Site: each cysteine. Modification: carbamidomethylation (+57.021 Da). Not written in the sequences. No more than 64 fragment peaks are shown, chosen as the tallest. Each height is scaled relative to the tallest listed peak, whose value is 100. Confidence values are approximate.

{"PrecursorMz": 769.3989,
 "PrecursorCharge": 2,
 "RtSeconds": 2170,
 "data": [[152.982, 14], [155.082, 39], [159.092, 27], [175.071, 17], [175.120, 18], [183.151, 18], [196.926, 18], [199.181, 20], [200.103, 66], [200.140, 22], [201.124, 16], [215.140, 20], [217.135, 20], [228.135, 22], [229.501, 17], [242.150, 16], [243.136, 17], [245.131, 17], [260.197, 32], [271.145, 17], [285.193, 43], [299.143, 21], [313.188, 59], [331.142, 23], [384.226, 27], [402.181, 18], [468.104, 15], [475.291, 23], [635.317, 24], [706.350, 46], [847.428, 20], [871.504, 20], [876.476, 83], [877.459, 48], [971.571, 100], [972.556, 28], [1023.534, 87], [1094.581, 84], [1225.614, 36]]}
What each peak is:
ion	m/z
y2+ +IK	260.197
y4+ +TN	475.291
y5+ +C	635.317
y6+ +A	706.350
y8+ +GL	876.476
y9+ +F	1023.534
y10+ +A	1094.581
y11+ +M	1225.614
b3+ +AGA	200.103
b4+ +L	313.188
a4+	285.193
NI-CO internal	200.140
NI internal	228.135
GAL internal	242.150
LM internal	245.131
GLAC internal	402.181
Possible identities:
  AGALMAFGLACTNIK [very high, 99%]
Elemental formula: C67H112N18O19S2; Cleavages seen: 9 of 14; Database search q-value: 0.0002; Order not shown by the fragments: A1-A3, G8-L9, T12-N13, I14-K15

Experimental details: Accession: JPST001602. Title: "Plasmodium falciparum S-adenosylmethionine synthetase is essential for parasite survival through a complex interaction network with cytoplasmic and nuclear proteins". Experimental condition: organism: Plasmodium falciparum; strain: NF54; extract: streptavidin pull-down of biotinylated proteins; method: nanoLC-MS/MS Orbitrap Exploris 480 DDA positive mode. Digestion: trypsin. Fragmentation was done with HCD.